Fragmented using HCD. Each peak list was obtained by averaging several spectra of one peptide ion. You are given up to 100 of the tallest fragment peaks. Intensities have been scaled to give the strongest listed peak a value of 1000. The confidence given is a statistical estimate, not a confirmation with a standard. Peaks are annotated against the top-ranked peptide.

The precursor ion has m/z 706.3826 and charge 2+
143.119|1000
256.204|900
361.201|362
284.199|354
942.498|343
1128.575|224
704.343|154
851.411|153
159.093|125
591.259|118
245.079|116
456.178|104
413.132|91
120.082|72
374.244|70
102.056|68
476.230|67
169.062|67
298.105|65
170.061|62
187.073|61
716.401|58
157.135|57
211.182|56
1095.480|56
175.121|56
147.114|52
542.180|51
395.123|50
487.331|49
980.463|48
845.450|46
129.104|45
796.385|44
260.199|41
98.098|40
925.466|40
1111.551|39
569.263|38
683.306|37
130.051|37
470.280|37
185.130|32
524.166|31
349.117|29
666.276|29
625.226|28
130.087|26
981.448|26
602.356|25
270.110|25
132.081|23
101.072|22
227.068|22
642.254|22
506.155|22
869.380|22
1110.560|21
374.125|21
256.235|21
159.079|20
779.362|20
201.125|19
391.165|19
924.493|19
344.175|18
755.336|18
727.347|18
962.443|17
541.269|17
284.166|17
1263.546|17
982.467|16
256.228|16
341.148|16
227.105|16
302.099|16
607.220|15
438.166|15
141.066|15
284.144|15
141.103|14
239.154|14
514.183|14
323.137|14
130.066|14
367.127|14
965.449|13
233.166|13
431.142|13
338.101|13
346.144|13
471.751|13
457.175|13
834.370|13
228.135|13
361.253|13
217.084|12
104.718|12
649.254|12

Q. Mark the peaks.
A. 147.114 -> y1+, 260.199 -> y2+, 374.244 -> y3+, 487.331 -> y4+, 602.356 -> y5+, 716.401 -> y6+, 845.450 -> y7+, 942.498 -> y8+, 471.751 -> y8++, 1128.575 -> y9+, 284.199 -> b2+, 470.280 -> b3+, 129.104 -> y1-H2O+, 130.087 -> y1-NH3+, 924.493 -> y8-H2O+, 1110.560 -> y9-H2O+, 1111.551 -> y9-NH3+, 143.119 -> a1+, 256.204 -> a2+, 227.105 -> internal PE, 228.135 -> internal IN, 284.144 -> internal WP, 323.137 -> internal PEN-H2O, 341.148 -> internal PEN, 456.178 -> internal PEND, 569.263 -> internal PENDI, 683.306 -> internal PENDIN, 102.056 -> imm E, 159.093 -> imm W, 457.175 -> internal PEND 13C

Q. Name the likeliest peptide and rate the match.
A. {"(cam)-IIWPENDINLK": "very high"}

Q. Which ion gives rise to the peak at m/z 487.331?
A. Assignment for m/z 487.331: y4+, i.e. the last 4 residues (INLK), charge 1+.